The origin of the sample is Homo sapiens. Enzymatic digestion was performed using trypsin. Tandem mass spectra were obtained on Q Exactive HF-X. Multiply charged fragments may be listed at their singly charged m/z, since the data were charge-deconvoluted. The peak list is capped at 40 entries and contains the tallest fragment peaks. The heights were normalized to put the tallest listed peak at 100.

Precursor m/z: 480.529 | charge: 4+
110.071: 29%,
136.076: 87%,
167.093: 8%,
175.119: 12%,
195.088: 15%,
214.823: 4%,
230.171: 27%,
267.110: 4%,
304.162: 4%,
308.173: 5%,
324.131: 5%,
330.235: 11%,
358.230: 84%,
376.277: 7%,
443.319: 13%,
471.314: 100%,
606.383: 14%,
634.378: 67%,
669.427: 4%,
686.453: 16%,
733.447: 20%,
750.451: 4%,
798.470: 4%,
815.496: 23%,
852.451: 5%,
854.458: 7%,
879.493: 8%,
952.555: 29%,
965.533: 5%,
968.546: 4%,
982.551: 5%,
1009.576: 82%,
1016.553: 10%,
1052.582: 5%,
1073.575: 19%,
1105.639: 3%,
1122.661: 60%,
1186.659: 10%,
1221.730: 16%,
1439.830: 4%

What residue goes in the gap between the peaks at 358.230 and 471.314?
For a gap of 113.084, the match is leucine or isoleucine (L/I), with residue mass 113.084.

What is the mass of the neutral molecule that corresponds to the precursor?
First m/z − 1.00728, then × 4: 1918.087 Da.

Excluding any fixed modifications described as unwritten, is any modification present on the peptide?
Yes, report a TMT 6/10/11-plex tag on the N-terminus, oxidation on M10 and a TMT 6/10/11-plex tag on K11.

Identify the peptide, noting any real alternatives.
{"(+229.16)-QLYVLGHEAM(+15.99)K(+229.16)R": "99%"}

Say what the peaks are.
ion	m/z
Imm-H	110.071
Imm-Y	136.076
GH-CO internal	167.093
y1+	175.119
GH internal	195.088
tag ion	230.171
HE internal	267.110
LGH internal	308.173
GHE internal	324.131
a1+	330.235
b1+	358.230
a2+	443.319
b2+	471.314
a3+	606.383
b3+	634.378
y4-CH4SO+	686.453
b4+	733.447
y4+	750.451
y5-CH4SO+	815.496
y5+	879.493
y6-CH4SO+	952.555
y7-CH4SO+	1009.576
y6+	1016.553
y7+	1073.575
y8-CH4SO+	1122.661
y8+	1186.659
y9-CH4SO+	1221.730